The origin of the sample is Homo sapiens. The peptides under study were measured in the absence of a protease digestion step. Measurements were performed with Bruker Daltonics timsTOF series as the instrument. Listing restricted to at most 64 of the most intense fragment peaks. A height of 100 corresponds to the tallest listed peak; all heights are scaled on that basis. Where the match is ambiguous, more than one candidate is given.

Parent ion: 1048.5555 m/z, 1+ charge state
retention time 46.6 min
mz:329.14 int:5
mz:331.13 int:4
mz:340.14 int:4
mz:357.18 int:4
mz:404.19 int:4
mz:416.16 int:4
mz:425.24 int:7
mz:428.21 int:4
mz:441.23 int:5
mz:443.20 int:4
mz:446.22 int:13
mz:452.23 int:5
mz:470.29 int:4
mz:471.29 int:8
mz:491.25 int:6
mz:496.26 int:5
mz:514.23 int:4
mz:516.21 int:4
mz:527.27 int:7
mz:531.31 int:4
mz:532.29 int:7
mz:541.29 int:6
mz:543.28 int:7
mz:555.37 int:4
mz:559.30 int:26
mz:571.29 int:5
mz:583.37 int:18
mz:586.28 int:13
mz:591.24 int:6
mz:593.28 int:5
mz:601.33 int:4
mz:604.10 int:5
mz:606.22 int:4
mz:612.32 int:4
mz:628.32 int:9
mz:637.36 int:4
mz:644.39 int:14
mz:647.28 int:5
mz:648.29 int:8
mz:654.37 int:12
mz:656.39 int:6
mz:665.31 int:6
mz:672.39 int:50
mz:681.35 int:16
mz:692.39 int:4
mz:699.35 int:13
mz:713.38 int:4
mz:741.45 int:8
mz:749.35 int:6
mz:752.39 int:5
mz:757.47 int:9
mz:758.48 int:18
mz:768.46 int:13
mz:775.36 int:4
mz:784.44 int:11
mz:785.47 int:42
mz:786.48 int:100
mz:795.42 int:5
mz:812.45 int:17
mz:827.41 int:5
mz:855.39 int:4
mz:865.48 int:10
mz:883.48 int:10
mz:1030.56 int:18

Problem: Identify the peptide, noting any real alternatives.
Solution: QEVIGTAIAF
Posterior probability: 0.98

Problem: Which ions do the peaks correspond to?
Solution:
b3	357.18
b5	527.27
b6	628.32
b7-H2O	681.35
y7	692.39
b7	699.35
a8	784.44
b8-NH3	795.42
b8	812.45
b9-H2O	865.48
b9	883.48
precursor-H2O	1030.56

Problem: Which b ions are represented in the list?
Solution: b3, b5, b6, b7, b8 and b9.

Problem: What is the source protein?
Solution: Natural resistance-associated macrophage protein 1 (SLC11A1, P49279), residues 151 to 160.

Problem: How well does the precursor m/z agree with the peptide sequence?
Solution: The calculated m/z comes out at 1048.5673, for an error of -11.3 ppm.

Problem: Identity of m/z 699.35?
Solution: You are looking at b7 at m/z 699.35, which corresponds to the first 7 residues (QEVIGTA), charge 1+.